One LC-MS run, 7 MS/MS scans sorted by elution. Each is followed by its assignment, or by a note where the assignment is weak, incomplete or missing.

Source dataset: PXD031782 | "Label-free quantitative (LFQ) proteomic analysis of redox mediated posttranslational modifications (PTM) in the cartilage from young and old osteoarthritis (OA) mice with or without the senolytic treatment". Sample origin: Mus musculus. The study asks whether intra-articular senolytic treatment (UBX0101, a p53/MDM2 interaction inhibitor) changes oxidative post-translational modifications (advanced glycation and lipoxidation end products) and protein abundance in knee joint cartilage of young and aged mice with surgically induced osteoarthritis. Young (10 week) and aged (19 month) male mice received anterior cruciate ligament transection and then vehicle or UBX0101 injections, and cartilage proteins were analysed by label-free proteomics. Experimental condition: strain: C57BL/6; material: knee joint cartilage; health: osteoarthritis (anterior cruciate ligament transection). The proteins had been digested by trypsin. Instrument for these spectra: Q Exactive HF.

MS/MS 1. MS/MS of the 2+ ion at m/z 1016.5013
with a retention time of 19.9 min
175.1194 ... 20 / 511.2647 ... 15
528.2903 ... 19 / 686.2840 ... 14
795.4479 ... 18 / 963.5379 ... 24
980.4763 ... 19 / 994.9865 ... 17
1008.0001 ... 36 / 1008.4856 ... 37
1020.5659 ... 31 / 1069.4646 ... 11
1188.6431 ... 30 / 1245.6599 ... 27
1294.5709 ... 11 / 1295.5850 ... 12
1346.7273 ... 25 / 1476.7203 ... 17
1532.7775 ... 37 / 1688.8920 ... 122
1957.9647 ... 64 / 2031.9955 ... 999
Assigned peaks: 175.1194 (y1) | 511.2647 (y6-NH3) | 528.2903 (y6) | 686.2840 (b6) | 795.4479 (y9) | 963.5379 (y11) | 1008.0001 (precursor-NH3++) | 1020.5659 (y12) | 1069.4646 (b11) | 1188.6431 (y14) | 1245.6599 (y15) | 1294.5709 (b14) | 1295.5850 (b14 13C) | 1346.7273 (y16) | 1532.7775 (y18) | 1688.8920 (y19) | 2031.9955 (precursor)
Proposed sequence: (cam)-NGDRGETGPAGPAGPIGPAGAR - medium, 70%
Neutral mass: 2030.988 Da

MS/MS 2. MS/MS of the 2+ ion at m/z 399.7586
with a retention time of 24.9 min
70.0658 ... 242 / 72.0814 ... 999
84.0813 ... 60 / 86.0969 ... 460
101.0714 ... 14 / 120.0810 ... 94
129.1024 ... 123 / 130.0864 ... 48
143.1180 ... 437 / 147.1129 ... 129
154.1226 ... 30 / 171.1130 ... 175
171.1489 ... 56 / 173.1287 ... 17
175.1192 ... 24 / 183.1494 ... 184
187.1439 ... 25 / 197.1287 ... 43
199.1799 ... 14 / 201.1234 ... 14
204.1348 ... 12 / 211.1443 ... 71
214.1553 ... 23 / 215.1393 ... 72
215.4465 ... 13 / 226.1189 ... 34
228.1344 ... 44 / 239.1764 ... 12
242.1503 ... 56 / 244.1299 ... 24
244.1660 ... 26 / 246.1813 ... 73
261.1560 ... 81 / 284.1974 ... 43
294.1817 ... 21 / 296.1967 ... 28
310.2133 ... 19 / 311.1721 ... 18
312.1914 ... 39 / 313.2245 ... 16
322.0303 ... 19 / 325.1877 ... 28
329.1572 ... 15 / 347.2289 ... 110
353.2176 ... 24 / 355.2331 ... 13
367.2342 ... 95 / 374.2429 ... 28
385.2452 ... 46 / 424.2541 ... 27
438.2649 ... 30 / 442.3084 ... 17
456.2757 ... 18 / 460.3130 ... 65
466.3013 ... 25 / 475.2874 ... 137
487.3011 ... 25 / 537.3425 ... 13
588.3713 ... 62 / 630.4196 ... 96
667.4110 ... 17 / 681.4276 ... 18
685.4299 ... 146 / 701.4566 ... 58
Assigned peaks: 70.0658 (imm(P)) | 84.0813 (imm(K-NH3)) | 86.0969 (imm(L/I)) | 129.1024 (y1-H2O) | 130.0864 (y1-NH3) | 147.1129 (y1) | 183.1494 (a2) | 211.1443 (b2) | 244.1299 (y2-NH3) | 261.1560 (y2) | 294.1817 (internal PIT-H2O) | 312.1914 (internal PIT) | 374.2429 (y3) | 475.2874 (y4) | 588.3713 (y5) | 667.4110 (y6-H2O) | 685.4299 (y6)
Proposed sequence: LPITLNK - fairly high, 90%
Monoisotopic mass: 797.5011 Da
Neutral mass: 797.503 Da

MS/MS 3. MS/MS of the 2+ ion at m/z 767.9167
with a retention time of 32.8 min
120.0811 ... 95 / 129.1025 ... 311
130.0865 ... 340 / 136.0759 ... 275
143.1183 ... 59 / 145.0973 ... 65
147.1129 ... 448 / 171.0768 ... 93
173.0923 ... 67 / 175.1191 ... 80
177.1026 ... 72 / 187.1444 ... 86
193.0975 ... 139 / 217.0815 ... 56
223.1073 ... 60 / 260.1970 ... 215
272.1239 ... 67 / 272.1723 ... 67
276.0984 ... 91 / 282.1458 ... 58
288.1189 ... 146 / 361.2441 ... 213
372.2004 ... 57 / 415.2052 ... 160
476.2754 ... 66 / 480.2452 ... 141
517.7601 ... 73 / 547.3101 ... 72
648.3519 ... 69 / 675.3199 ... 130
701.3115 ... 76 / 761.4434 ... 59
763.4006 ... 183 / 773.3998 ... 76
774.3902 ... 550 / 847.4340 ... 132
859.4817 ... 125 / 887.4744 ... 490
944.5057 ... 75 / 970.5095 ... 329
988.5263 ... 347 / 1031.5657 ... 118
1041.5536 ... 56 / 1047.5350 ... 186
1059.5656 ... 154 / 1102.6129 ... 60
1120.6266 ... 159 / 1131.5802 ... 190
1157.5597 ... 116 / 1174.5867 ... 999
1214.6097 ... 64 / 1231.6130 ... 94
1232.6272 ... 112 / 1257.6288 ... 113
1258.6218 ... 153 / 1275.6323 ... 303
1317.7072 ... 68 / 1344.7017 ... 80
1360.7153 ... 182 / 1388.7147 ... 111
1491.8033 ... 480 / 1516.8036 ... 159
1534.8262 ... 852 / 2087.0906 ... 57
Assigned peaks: 129.1025 (y1-H2O) | 130.0865 (y1-NH3) | 136.0759 (imm(Y)) | 145.0973 (internal TA-CO) | 147.1129 (y1) | 173.0923 (internal TA) | 217.0815 (internal DT) | 260.1970 (y2) | 288.1189 (internal TAD) | 361.2441 (y3) | 415.2052 (b3) | 476.2754 (y4) | 547.3101 (y5) | 648.3519 (y6) | 675.3199 (b5) | 761.4434 (y7) | 774.3902 (b6) | 859.4817 (a7) | 887.4744 (b7) | 970.5095 (b8-H2O) | 988.5263 (b8) | 1031.5657 (a9) | 1041.5536 (b9-H2O) | 1059.5656 (b9) | 1102.6129 (y10-H2O) | 1120.6266 (y10) | 1157.5597 (b10-NH3) | 1174.5867 (b10) | 1257.6288 (b11-H2O) | 1258.6218 (b11-H2O 13C) | 1275.6323 (b11) | 1360.7153 (a12) | 1388.7147 (b12) | 1534.8262 (precursor)
Proposed sequence: (carb)-SQRPYVLTADTLK - medium, 80%
Neutral mass: 1533.819 Da

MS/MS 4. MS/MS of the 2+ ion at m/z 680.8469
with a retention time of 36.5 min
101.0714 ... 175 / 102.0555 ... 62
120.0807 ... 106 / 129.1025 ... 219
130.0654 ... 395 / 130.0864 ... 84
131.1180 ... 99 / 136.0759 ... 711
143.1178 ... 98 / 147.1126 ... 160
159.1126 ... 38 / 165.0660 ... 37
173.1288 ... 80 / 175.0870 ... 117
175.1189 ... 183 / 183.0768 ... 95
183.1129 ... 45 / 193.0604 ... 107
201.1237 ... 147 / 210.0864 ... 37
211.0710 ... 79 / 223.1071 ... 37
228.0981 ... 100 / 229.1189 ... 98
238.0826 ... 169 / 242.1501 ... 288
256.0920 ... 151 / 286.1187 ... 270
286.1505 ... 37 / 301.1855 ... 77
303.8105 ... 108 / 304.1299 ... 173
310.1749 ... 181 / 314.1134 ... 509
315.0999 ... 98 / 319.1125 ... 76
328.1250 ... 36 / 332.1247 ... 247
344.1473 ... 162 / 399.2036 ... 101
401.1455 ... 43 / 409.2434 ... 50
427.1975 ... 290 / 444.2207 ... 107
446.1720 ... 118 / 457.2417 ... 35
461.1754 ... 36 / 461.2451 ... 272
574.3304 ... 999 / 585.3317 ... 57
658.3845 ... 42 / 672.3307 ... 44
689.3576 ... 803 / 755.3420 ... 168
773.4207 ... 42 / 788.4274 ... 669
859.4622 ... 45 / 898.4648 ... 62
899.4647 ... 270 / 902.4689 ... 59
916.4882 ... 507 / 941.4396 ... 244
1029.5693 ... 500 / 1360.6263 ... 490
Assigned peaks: 101.0714 (imm(Q)) | 102.0555 (a1) | 175.1189 (y1) | 201.1237 (internal DL-CO) | 229.1189 (internal DL) | 242.1501 (internal LQ) | 286.1505 (y2-NH3) | 304.1299 (a2) | 314.1134 (b2-H2O) | 332.1247 (b2) | 427.1975 (b3-H2O) | 444.2207 (y4-NH3) | 461.2451 (y4) | 574.3304 (y5) | 672.3307 (b5) | 689.3576 (y6) | 788.4274 (y7) | 898.4648 (y8-H2O) | 899.4647 (y8-NH3) | 916.4882 (y8) | 1029.5693 (y9)
Proposed sequence: EW(ox)LQVDLGTQR - medium, 75%
Neutral mass: 1359.679 Da

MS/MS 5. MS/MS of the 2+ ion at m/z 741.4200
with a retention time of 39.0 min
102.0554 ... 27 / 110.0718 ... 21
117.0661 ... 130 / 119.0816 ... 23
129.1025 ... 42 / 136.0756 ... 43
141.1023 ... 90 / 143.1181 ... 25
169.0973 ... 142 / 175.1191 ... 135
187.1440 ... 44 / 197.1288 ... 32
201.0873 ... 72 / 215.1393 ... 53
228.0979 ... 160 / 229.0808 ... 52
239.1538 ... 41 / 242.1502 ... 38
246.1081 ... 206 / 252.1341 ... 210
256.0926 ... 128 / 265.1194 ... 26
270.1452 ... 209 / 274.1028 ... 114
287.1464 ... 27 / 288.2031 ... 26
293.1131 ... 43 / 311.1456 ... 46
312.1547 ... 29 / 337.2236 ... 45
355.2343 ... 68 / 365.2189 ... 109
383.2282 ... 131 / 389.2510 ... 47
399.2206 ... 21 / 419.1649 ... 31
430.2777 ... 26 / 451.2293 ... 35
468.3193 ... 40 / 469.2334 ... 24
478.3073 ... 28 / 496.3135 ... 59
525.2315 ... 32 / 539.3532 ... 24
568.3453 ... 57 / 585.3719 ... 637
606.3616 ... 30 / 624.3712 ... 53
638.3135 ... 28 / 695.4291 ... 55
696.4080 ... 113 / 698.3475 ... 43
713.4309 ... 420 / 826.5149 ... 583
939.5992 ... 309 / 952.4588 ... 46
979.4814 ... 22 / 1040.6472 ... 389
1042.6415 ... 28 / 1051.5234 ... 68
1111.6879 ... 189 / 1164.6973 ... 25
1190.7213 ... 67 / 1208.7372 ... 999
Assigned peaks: 102.0554 (imm(E)) | 117.0661 (a1) | 141.1023 (internal PA-CO) | 169.0973 (internal PA) | 175.1191 (y1) | 187.1440 (internal TL-CO) | 197.1288 (internal PV) | 215.1393 (internal TL) | 242.1502 (internal LQ) | 246.1081 (a2) | 252.1341 (internal PAT-H2O) | 256.0926 (b2-H2O) | 270.1452 (internal PAT) | 274.1028 (b2) | 288.2031 (y2) | 355.2343 (internal LLQ) | 383.2282 (internal PATL) | 389.2510 (y3) | 496.3135 (internal PATLL) | 525.2315 (b5-H2O) | 568.3453 (y5-NH3) | 585.3719 (y5) | 624.3712 (internal PATLLQ) | 638.3135 (b6-H2O) | 696.4080 (y6-NH3) | 713.4309 (y6) | 826.5149 (y7) | 939.5992 (y8) | 1040.6472 (y9) | 1111.6879 (y10) | 1190.7213 (y11-H2O) | 1208.7372 (y11)
Proposed sequence: (cam)-SEPATLLQPVTIR - medium, 70%
Neutral mass: 1480.825 Da

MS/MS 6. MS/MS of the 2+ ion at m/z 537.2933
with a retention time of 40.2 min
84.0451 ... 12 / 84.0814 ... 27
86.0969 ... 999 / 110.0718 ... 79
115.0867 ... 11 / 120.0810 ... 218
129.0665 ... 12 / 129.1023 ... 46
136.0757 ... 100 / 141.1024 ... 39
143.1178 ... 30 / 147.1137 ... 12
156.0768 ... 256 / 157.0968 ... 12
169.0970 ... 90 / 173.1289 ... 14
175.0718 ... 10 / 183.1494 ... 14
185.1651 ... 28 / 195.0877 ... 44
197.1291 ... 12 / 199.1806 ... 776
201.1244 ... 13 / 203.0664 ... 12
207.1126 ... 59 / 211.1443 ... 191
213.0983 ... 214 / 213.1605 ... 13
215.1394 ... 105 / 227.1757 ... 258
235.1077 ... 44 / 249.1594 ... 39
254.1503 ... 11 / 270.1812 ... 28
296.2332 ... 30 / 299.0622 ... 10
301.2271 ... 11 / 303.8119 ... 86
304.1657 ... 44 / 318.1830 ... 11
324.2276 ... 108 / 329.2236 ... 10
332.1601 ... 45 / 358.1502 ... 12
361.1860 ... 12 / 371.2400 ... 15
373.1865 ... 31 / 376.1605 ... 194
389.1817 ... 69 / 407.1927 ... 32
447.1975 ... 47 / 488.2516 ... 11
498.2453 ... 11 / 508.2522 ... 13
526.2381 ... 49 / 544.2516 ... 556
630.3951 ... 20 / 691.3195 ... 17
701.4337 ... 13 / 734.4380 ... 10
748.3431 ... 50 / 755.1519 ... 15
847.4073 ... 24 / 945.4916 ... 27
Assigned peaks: 86.0969 (imm(L/I)) | 110.0718 (imm(H)) | 120.0810 (imm(F)) | 129.1023 (internal VG-CO) | 136.0757 (imm(Y)) | 141.1024 (internal PA-CO) | 156.0768 (y1) | 157.0968 (internal VG) | 169.0970 (internal PA) | 185.1651 (internal IV-CO) | 195.0877 (y2-H2O) | 199.1806 (a2) | 207.1126 (internal AY-CO) | 213.0983 (y2) | 213.1605 (internal IV) | 227.1757 (b2) | 235.1077 (internal AY) | 270.1812 (internal IVG) | 304.1657 (internal VGF) | 332.1601 (internal PAY) | 358.1502 (y3-H2O) | 373.1865 (internal GFPA) | 376.1605 (y3) | 389.1817 (internal PAYG) | 447.1975 (y4) | 544.2516 (y5) | 691.3195 (y6) | 748.3431 (y7) | 847.4073 (y8)
Proposed sequence: LIVGFPAYGH - high, 99%
Monoisotopic mass: 1072.5706 Da
Neutral mass: 1072.572 Da

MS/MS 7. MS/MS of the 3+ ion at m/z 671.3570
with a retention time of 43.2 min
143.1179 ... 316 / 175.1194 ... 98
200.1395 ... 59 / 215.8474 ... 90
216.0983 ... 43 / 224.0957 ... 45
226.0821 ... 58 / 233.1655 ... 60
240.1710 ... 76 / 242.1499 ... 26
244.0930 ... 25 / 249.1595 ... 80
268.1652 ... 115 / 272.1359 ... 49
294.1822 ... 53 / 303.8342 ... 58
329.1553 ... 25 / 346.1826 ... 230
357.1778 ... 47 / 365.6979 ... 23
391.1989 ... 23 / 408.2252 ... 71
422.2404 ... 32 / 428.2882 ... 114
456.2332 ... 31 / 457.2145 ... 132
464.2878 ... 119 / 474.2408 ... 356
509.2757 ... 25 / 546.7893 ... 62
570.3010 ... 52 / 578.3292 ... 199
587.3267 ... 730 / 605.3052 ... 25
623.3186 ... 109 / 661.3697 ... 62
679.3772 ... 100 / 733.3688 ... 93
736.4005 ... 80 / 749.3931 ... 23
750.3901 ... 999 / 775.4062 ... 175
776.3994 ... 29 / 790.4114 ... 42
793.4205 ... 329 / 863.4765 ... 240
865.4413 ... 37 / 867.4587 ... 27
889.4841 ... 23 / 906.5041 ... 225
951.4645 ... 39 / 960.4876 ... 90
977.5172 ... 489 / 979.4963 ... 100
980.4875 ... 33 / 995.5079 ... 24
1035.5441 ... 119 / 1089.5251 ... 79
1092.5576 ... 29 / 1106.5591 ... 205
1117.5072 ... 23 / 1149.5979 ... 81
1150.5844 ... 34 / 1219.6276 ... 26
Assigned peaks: 143.1179 (a1) | 175.1194 (y1) | 216.0983 (internal NT) | 226.0821 (internal EN-H2O) | 240.1710 (a2) | 242.1499 (internal LQ) | 244.0930 (internal EN) | 268.1652 (b2) | 272.1359 (y2-NH3) | 294.1822 (internal PPV) | 329.1553 (y3-NH3) | 346.1826 (y3) | 357.1778 (internal NLE) | 391.1989 (internal NLY) | 408.2252 (internal PPVN) | 456.2332 (y4-H2O) | 457.2145 (y4-NH3) | 464.2878 (b4) | 474.2408 (y4) | 509.2757 (internal PPVNT) | 570.3010 (y5-NH3) | 578.3292 (b5) | 587.3267 (y5) | 623.3186 (internal PPVNTN) | 661.3697 (b6-H2O) | 679.3772 (b6) | 733.3688 (y6-NH3) | 750.3901 (y6) | 775.4062 (b7-H2O) | 776.3994 (b7-NH3) | 793.4205 (b7) | 863.4765 (y7) | 889.4841 (b8-NH3) | 906.5041 (b8) | 960.4876 (y8-NH3) | 977.5172 (y8) | 1035.5441 (b9) | 1089.5251 (y9-NH3) | 1106.5591 (y9) | 1149.5979 (b10)
Proposed sequence: (cam)-IPPVNTNLENLYLQGNR - medium, 70%
Neutral mass: 2011.049 Da